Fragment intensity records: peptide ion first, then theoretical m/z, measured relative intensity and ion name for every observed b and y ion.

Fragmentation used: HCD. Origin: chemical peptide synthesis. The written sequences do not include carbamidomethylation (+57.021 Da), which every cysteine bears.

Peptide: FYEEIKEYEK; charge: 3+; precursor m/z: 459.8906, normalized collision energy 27
(147.113,12) [y(1)],
(276.155,3) [y(2)],
(311.139,9) [b(2)],
(348.682,3) [y(5)++],
(405.224,14) [y(6)++],
(439.219,6) [y(3)],
(440.182,2) [b(3)],
(469.745,7) [y(7)++],
(534.266,59) [y(8)++],
(568.261,11) [y(4)],
(615.798,100) [y(9)++],
(696.356,10) [y(5)],
(809.440,7) [y(6)],
(938.483,9) [y(7)],
(1067.526,2) [y(8)],
(1102.509,1) [b(8)]

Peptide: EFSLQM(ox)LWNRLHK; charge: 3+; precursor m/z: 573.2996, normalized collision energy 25
(147.113,3) [y(1)],
(277.118,6) [b(2)],
(284.172,2) [y(2)],
(334.204,3) [y(5)++],
(364.150,1) [b(3)],
(427.243,9) [y(6)++],
(483.785,8) [y(7)++],
(557.303,39) [y(8)++],
(621.332,100) [y(9)++],
(677.874,32) [y(10)++],
(721.390,93) [y(11)++],
(786.393,3) [b(12)++],
(794.924,5) [y(12)++]

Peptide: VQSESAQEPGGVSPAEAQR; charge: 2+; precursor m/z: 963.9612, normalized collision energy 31
(175.119,3) [y(1)],
(228.134,10) [b(2)],
(315.166,3) [b(3)],
(374.215,5) [y(3)],
(602.278,4) [b(6)],
(671.347,14) [y(6)],
(758.379,17) [y(7)],
(859.379,6) [b(8)],
(914.469,6) [y(9)],
(1068.543,100) [y(11)],
(1197.586,16) [y(12)],
(1325.644,12) [y(13)],
(1396.682,5) [y(14)],
(1483.714,6) [y(15)],
(1699.788,4) [y(17)]

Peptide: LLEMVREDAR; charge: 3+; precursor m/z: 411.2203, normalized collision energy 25
(175.119,1) [y(1)],
(227.175,7) [b(2)],
(246.156,34) [y(2)],
(323.667,1) [y(5)++],
(356.218,1) [b(3)],
(361.183,1) [y(3)],
(373.201,2) [y(6)++],
(438.721,10) [y(7)++],
(487.258,1) [b(4)],
(490.226,1) [y(4)],
(503.243,100) [y(8)++],
(559.785,58) [y(9)++]

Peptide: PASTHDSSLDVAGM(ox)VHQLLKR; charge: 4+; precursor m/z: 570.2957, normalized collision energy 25
(169.097,9) [b(2)],
(175.119,9) [y(1)],
(247.622,5) [b(5)++],
(305.135,18) [b(6)++],
(348.651,13) [b(7)++],
(357.177,4) [b(4)],
(390.225,4) [y(10)+++],
(392.167,16) [b(8)++],
(423.248,9) [y(11)+++],
(448.709,10) [b(9)++],
(461.591,6) [y(12)+++],
(499.285,8) [y(13)+++],
(506.223,60) [b(10)++],
(549.316,55) [y(9)++],
(555.757,19) [b(11)++],
(584.835,100) [y(10)++],
(591.275,13) [b(12)++],
(634.369,41) [y(11)++],
(641.335,9) [y(17)+++],
(691.882,76) [y(12)++],
(704.029,29) [y(19)+++],
(727.708,19) [y(20)+++],
(748.424,12) [y(13)++],
(783.327,11) [b(8)],
(791.940,8) [y(14)++],
(835.456,9) [y(15)++],
(1011.438,11) [b(10)]

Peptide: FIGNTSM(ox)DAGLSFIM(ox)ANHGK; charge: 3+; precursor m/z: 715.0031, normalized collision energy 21
(147.113,3) [y(1)],
(204.134,1) [y(2)],
(261.160,32) [b(2)],
(318.181,5) [b(3)],
(432.224,4) [b(4)],
(510.750,3) [y(9)++],
(526.273,1) [y(5)],
(533.272,2) [b(5)],
(631.322,2) [y(12)++],
(673.309,5) [y(6)],
(762.353,5) [y(14)++],
(786.393,3) [y(7)],
(805.869,15) [y(15)++],
(856.393,12) [y(16)++],
(913.414,6) [y(17)++],
(941.925,100) [y(18)++],
(998.948,2) [b(19)++],
(1020.493,3) [y(9)]

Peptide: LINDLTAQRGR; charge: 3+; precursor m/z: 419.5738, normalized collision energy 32
(175.119,3) [y(1)],
(227.175,4) [b(2)],
(232.140,2) [y(2)],
(294.172,2) [y(5)++],
(344.696,4) [y(6)++],
(401.238,45) [y(7)++],
(458.752,11) [y(8)++],
(515.773,100) [y(9)++],
(572.315,33) [y(10)++],
(587.337,2) [y(5)],
(688.385,2) [y(6)],
(801.469,1) [y(7)]

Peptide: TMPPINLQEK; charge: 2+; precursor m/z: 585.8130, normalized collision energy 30
(147.113,2) [y(1)],
(233.095,4) [b(2)],
(276.155,1) [y(2)],
(330.148,1) [b(3)],
(404.214,1) [y(3)],
(421.243,7) [y(7)++],
(469.769,100) [y(8)++],
(517.298,1) [y(4)],
(631.341,2) [y(5)],
(744.425,1) [y(6)],
(841.478,11) [y(7)],
(938.531,21) [y(8)]

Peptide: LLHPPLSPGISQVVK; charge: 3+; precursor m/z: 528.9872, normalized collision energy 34
(147.113,17) [y(1)],
(173.128,1) [y(3)++],
(227.175,1) [b(2)],
(246.181,17) [y(2)],
(279.674,1) [b(5)++],
(345.250,9) [y(3)],
(364.234,53) [b(3)],
(379.732,3) [b(7)++],
(414.253,100) [y(8)++],
(428.258,5) [b(8)++],
(456.769,1) [b(9)++],
(457.769,3) [y(9)++],
(461.287,9) [b(4)],
(473.308,5) [y(4)],
(558.340,9) [b(5)],
(560.340,53) [y(5)],
(611.364,4) [y(12)++],
(671.424,26) [b(6)],
(673.424,20) [y(6)],
(730.446,87) [y(7)],
(758.456,32) [b(7)],
(827.499,49) [y(8)],
(912.530,14) [b(9)],
(914.531,7) [y(9)]

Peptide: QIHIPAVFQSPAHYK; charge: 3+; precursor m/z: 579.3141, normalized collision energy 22
(147.113,10) [y(1)],
(242.150,29) [b(2)],
(310.176,7) [y(2)],
(351.682,14) [y(6)++],
(415.711,12) [y(7)++],
(453.763,24) [b(8)++],
(489.246,56) [y(8)++],
(492.293,31) [b(4)],
(517.793,33) [b(9)++],
(561.309,31) [b(10)++],
(615.325,100) [y(5)],
(622.825,51) [y(11)++],
(660.383,12) [b(6)],
(679.367,23) [y(12)++],
(702.357,98) [y(6)],
(747.896,70) [y(13)++],
(759.451,76) [b(7)],
(830.416,58) [y(7)],
(906.520,25) [b(8)],
(977.484,27) [y(8)],
(1244.642,8) [y(11)]

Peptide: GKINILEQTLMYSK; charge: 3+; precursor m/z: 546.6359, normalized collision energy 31
(147.113,32) [y(1)],
(186.124,25) [b(2)],
(199.108,4) [y(3)++],
(234.145,30) [y(2)],
(299.208,12) [b(3)],
(321.170,5) [y(5)++],
(397.208,51) [y(3)],
(413.251,18) [b(4)],
(526.335,100) [b(5)],
(528.249,75) [y(4)],
(639.419,31) [b(6)],
(641.333,55) [y(5)],
(742.380,68) [y(6)],
(768.461,23) [b(7)],
(870.439,22) [y(7)],
(997.568,5) [b(9)],
(999.482,28) [y(8)]

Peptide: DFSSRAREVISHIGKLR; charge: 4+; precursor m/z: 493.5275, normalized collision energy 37
(175.119,100) [y(1)],
(237.163,5) [y(4)++],
(263.103,6) [b(2)],
(288.203,19) [y(2)],
(293.705,7) [y(5)++],
(405.751,5) [y(7)++],
(473.319,82) [y(4)],
(581.304,9) [b(10)++],
(586.404,23) [y(5)],
(624.820,49) [b(11)++],
(664.305,7) [b(6)],
(693.350,38) [b(12)++]

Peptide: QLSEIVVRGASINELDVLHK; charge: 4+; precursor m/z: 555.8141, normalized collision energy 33
(147.113,19) [y(1)],
(242.150,12) [b(2)],
(248.666,3) [y(4)++],
(284.172,45) [y(2)],
(306.179,3) [y(5)++],
(329.182,2) [b(3)],
(362.721,10) [y(6)++],
(397.256,29) [y(3)],
(484.264,7) [y(8)++],
(496.324,27) [y(4)],
(550.649,2) [y(15)+++],
(570.822,3) [b(11)++],
(588.344,3) [y(16)+++],
(611.351,100) [y(5)],
(724.435,47) [y(6)],
(726.402,8) [y(13)++],
(775.936,10) [y(14)++],
(825.470,23) [y(15)++],
(853.478,21) [y(7)],
(882.012,18) [y(16)++],
(967.521,19) [y(8)],
(1140.637,3) [b(11)]